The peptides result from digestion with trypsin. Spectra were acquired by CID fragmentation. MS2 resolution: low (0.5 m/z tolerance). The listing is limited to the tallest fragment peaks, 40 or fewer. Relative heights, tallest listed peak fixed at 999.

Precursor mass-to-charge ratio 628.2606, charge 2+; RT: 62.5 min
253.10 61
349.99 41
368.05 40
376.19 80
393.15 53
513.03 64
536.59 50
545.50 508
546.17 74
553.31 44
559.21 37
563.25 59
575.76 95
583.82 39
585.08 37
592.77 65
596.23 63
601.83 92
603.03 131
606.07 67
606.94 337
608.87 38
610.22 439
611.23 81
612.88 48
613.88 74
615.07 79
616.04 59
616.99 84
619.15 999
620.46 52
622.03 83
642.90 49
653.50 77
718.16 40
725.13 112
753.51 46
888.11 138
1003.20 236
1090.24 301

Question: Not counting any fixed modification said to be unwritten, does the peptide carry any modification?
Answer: Yep: a TMT 6/10/11-plex tag on the N-terminus and carbamidomethylation on C2.

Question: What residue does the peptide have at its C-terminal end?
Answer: Phenylalanine (F).

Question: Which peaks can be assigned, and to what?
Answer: y2 +SF at 253.10, y3 +D at 368.05, b1 +(+229.16)-Y at 393.15, b3 +C(+57.02)G at 610.22, b4 +D at 725.13, b5 +Y at 888.11, b6 +D at 1003.20, b7 +S at 1090.24, y3-H2O at 349.99, y4-H2O at 513.03, p-H2O++ at 619.15, b3 isotope at 611.23

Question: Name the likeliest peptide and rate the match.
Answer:
#1 (+229.16)-YC(+57.02)GDYDSF (99%)